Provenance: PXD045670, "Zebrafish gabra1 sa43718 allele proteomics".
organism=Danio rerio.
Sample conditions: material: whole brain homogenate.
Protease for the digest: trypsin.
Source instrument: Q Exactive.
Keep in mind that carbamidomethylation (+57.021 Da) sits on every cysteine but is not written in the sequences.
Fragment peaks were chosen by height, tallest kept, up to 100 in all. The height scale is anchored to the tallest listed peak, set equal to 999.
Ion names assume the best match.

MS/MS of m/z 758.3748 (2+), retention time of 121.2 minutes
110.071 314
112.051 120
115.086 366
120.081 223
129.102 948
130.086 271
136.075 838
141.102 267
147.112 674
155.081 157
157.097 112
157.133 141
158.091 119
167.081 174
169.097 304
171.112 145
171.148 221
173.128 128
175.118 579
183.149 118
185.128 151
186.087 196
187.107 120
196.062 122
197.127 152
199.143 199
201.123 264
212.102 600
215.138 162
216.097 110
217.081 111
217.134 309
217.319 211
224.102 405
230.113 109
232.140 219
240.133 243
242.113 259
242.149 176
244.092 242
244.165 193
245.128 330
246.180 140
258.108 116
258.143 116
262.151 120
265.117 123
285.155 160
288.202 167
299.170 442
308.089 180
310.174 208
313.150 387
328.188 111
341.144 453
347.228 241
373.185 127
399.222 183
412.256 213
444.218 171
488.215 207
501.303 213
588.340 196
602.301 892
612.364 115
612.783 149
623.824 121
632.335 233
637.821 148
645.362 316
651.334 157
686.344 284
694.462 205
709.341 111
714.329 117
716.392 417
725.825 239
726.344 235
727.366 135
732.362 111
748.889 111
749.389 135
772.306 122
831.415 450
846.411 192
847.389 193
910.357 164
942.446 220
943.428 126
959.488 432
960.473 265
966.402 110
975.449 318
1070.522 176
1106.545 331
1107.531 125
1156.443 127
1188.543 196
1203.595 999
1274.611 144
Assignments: y1+ +K (147.11); y2+ +V (246.18); y3+ +T (347.23); y6+ +PSG (588.34); y7+ +G (645.36); y8+ +A (716.39); y9+ +D (831.42); y11+ +FQ (1106.55); y12+ +P (1203.60); y12++ (602.30); y13++ +A (637.82); y14++ +P (686.34); b3+ +GSP (242.11); b4+ +A (313.15); y1-H2O+ (129.10); y1-NH3+ (130.09); y10-NH3+ (942.45); b3-H2O+ (224.10); a4+ (285.16); int. GTV-H2O (240.13); int. DAG (244.09); int. GTV (258.14); int. DAGP (341.14); int. PFQ (373.19); int. PFQD (488.22); F immonium (120.08)
Candidate sequences:
1) GSPAPFQDAGPSGTVK, 0.99
Chemical formula: C66H102N18O23 | Calculated monoisotopic mass: 1514.7365 Da | Precursor error: -1.0 ppm | Protein match: Annexin (anxa1b, A0AB32TWG9) | Order taken from the database: G1-S2, F6-Q7, P11-G13